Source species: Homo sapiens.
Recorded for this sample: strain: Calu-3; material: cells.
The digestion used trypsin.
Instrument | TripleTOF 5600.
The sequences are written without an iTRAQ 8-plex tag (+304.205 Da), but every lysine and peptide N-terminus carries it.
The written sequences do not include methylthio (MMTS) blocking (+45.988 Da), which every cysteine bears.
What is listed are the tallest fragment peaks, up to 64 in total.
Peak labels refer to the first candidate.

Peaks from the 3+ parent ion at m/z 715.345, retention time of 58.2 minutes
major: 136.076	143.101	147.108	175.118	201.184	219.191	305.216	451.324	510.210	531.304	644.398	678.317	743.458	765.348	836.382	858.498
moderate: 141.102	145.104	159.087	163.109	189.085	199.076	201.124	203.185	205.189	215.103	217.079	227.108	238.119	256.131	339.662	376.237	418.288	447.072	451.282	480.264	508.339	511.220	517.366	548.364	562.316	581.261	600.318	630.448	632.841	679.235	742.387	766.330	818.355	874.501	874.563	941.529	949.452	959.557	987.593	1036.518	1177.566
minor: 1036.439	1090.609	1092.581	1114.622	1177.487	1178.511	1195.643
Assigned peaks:
175.118 → y1
510.210 → y4
581.261 → y5
678.317 → y6
339.662 → y6++
765.348 → y7
836.382 → y8
949.452 → y9
1036.518 → y10
531.304 → b2
644.398 → b3
743.458 → b4
858.498 → b5
959.557 → b6
818.355 → y8-H2O
941.529 → b6-H2O
1177.566 → b8-H2O
201.124 → internal SL
215.103 → internal VD
238.119 → internal ASP-H2O
256.131 → internal ASP
305.216 → whole tag
Possible identities:
1) PEIVDTCSLASPASVCR (almost certain)
Modified residues: only the fixed ones | Cleavages seen: 13 of 16 | Precursor neutral mass: 2143.013 Da